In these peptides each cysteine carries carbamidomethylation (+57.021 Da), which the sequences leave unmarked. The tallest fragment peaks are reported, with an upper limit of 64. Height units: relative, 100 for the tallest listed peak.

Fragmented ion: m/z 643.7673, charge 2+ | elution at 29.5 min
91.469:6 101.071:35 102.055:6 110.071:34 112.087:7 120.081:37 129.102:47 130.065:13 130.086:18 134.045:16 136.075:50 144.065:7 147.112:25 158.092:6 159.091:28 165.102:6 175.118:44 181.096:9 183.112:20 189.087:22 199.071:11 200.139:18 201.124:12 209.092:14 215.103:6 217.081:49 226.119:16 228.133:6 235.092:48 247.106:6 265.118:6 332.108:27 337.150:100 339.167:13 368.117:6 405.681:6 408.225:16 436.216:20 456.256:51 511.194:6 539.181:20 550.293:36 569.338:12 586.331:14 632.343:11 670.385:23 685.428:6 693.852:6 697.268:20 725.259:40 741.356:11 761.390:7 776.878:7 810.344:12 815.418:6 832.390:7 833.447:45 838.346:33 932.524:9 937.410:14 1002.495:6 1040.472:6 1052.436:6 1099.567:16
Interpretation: GNDDHWIVDTD, 99%
Elemental formula: C54H75N15O22
Precursor error: -0.8 ppm
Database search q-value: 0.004
Protein match: Retinol-binding protein 4 (RBP4, P02753)
Residues: 118-128
Neutral mass: 1285.520 Da
Peptide ends: one end was not made by the enzyme
Residues the ladder does not order: G1-H5
Identified fragments:
y1+: 134.045
y2+: 235.092
b5+: 539.181
b6+: 725.259
b7+: 838.346
b8+: 937.410
b9+: 1052.436
y2-H2O+: 217.081
y3-H2O+: 332.108
a6+: 697.268
a7+: 810.344
DDH internal: 368.117
imm H: 110.071
imm W: 159.091

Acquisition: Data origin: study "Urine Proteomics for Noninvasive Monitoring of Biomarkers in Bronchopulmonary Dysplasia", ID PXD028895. The sample material stems from Homo sapiens. Sample conditions: material: urine; time: within 72 hours of birth; extract: MStern Blotting tryptic digest. Protein cleavage by trypsin. The mass spectrometer used was Q Exactive, with HCD as the fragmentation method.